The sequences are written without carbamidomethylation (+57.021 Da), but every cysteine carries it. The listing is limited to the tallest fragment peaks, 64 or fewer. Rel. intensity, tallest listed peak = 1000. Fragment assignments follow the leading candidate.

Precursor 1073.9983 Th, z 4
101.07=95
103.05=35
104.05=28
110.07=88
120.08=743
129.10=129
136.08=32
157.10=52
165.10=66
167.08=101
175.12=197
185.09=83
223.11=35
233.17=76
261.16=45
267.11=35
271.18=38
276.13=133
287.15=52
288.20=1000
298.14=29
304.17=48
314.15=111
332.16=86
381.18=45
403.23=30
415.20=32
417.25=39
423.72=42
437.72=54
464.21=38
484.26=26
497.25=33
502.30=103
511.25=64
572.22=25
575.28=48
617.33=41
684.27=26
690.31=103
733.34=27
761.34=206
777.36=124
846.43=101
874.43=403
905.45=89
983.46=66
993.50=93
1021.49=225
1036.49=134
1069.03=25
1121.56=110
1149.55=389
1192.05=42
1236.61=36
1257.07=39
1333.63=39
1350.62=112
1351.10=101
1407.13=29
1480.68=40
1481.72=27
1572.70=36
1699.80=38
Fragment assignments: 175.12 = y(1) +R, 288.20 = y(2) +I, 403.23 = y(3) +D, 502.30 = y(4) +V, 617.33 = y(5) +D, 777.36 = y(6) +C, 905.45 = y(7) +K, 1036.49 = y(8) +M, 1236.61 = y(10) +SI, 1699.80 = y(14), 983.46 = y(16)++ +HE, 1192.05 = y(20)++, 1350.62 = y(23)++ +GME, 1407.13 = y(24)++ +L, 304.17 = b(2) +FR, 464.21 = b(3) +C, 690.31 = b(5) +PE, 761.34 = b(6) +A, 381.18 = b(6)++, 874.43 = b(7) +L, 437.72 = b(7)++, 1021.49 = b(8) +F, 511.25 = b(8)++, 1149.55 = b(9) +Q, 575.28 = b(9)++, 1333.63 = b(11) +PS, 1572.70 = b(27)++, 271.18 = y(2)-NH3, 287.15 = b(2)-NH3, 733.34 = a(6), 846.43 = a(7), 993.50 = a(8), 1121.56 = a(9), 157.10 = internal PS-CO, 167.08 = internal PS-H2O, 185.09 = internal PS, 233.17 = internal LF-CO, 261.16 = internal LF, 267.11 = internal HE, 276.13 = internal FQ, 298.14 = internal PEA, 314.15 = internal PSF-H2O, 332.16 = internal PSF, 101.07 = imm Q, 104.05 = imm M, 110.07 = imm H, 120.08 = imm F
Proposed peptide: FRCPEALFQPSFLGMESCGIHETTFNSIMKCDVDIR
Assignment confidence: confident, 99%
Chemical formula: C186H286N50O57S5; Explained intensity: 89%

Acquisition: Source species: Homo sapiens. Sample details: material: peripheral blood mononuclear cells; treatment: inflammatory stimulation plus dexamethasone; extract: nuclear proteins; method: Q Exactive LC-MS/MS. Digestion was done with trypsin. Peptides were fragmented with HCD.